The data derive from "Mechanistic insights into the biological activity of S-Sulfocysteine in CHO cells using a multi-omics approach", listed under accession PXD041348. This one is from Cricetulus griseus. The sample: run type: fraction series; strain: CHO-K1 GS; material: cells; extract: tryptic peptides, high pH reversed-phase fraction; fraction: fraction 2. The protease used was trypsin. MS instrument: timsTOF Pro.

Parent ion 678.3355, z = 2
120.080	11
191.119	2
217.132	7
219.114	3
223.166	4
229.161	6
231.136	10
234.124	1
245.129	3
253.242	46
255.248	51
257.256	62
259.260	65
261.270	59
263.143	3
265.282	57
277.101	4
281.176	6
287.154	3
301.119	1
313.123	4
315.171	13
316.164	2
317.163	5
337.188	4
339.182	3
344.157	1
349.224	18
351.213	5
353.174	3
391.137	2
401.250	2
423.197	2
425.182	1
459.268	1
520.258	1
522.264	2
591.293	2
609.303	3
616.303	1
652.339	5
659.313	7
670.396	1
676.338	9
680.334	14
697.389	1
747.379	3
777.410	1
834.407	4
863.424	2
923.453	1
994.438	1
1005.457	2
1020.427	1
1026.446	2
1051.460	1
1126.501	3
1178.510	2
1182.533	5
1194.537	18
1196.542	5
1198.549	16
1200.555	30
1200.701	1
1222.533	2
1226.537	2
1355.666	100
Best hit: (+304.21)-GC(+57.02)SAPFAADR
Confidence: 0.65
Observed mass: 1354.656 Da
Peak identities:
p	1355.666
b4	680.334
F immonium	120.080
y6	676.338
y6-NH3	659.313
a4	652.339
y8	834.407
b3	609.303
y7	747.379
b2	522.264
b3-H2O	591.293
y9	994.438
y3-NH3	344.157